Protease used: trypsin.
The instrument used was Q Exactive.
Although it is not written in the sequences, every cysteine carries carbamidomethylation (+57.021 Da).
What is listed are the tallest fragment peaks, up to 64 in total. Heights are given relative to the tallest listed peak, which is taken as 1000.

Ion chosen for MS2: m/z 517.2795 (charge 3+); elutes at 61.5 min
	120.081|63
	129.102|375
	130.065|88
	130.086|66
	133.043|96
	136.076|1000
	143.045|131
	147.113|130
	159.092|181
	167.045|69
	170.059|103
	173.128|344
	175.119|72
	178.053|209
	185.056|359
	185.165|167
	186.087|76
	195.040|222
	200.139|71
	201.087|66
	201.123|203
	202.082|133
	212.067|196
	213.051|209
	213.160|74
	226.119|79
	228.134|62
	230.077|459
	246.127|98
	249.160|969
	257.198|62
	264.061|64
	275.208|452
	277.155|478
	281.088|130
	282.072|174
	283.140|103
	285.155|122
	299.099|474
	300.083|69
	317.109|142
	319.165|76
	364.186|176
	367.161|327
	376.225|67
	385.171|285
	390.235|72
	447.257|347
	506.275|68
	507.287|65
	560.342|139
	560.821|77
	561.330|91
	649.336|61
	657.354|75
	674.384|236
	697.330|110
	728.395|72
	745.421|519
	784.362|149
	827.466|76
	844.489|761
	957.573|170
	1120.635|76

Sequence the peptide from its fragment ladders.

The 3+ precursor at m/z 517.2795 corresponds to a neutral mass of 1548.817 Da.

y series read C-terminus first; origin at water plus a proton (19.018):
y1 147.113: +128.095 = K
y2 275.208: +128.095 = K
y3 390.235: +115.027 = D
y4 447.257: +57.022 = G
y5 560.342: +113.085 = L/I
y6 674.384: +114.042 = N
y7 745.421: +71.037 = A
y9 957.573: +212.152 = maybe L/I + V; order not shown
y10 1120.635: +163.062 = Y
Intact peptide (MH+) less the final y ion: 429.19 = a gap (residues unknown)

b ladder, read from the N-terminal end, beginning with a proton (1.007):
b2 230.077: +229.070 = maybe D + N; order not shown
b3 317.109: +87.032 = S

b 317.109 plus y 1120.635 differs from the neutral mass plus two protons by 113.09 = L/I

Putting the steps together: [229.070]SLY[212.152]ANLGDKK. This is not a full sequence. L stands for leucine or isoleucine, which have the same mass.

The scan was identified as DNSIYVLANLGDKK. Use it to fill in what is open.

229.070 = DN (calculated 229.070)
212.152 = VL (calculated 212.152)
The peptide's calculated mass is 1548.815 Da.

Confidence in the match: very likely
Fragment assignments:
ion	m/z
Y immonium	136.076
internal-IY-CO	249.160
y7	745.421
internal-IY	277.155
b3-H2O	299.099
b2	230.077
y2	275.208
y1-H2O	129.102
y4	447.257
internal-SI-CO	173.128
y6	674.384
b2-NH3	213.051
internal-SI	201.123
b2-H2O	212.067
internal-SIY	364.186
y9	957.573
internal-VL-CO	185.165
b3	317.109
y5	560.342
a2	202.082
y1	147.113
internal-NLG	285.155
y10 2+	560.821
internal-AN	186.087
y10	1120.635
y6-NH3	657.354
internal-VL	213.160
y3	390.235
y7-NH3	728.395
internal-NL-CO	200.139
b3-NH3	300.083
internal-IYV	376.225
y1-NH3	130.086
internal-NL	228.134
y2-H2O	257.198